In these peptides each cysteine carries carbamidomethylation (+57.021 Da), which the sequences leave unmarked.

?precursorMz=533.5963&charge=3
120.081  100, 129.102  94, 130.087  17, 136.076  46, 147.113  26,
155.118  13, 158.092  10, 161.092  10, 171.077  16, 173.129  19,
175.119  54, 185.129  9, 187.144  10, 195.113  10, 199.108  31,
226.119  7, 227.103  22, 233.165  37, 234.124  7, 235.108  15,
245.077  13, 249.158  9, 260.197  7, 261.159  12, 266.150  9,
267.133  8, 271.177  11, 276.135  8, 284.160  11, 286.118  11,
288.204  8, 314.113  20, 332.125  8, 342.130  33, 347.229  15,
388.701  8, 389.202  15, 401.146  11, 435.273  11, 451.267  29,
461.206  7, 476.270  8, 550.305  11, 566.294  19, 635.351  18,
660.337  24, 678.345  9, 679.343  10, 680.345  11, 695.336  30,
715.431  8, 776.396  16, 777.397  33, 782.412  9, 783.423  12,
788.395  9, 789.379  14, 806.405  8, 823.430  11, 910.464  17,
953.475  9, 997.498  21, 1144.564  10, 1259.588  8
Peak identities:
mz,ion
120.081,immonium F
136.076,immonium Y
158.092,y1-NH3
175.119,y1
271.177,y2-NH3
288.204,y2
342.130,internal PED
451.267,y3
566.294,y4
695.336,y5
806.405,y6-NH3
823.430,y6
910.464,y7
997.498,y8
1144.564,y9
1259.588,y10
Possible peptides:
1. IPEDFSSKEDYIR: 0.99
Elemental formula: C71H107N17O25
Precursor error: +2.9 ppm
Bonds covered: 10 of 12
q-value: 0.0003
From protein: DNA polymerase III subunit alpha (dnaE, Q73IZ1)
Neutral mass: 1597.767 Da
Order not fixed by the main ion series: I1-E3

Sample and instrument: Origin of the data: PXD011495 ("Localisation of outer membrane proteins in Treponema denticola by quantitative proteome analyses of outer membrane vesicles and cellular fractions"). Sample source (organism): Treponema denticola ATCC 35405. Conditions of this sample: strain: ATCC 35405. Proteolysis was carried out with trypsin. These are HCD spectra acquired on Q Exactive.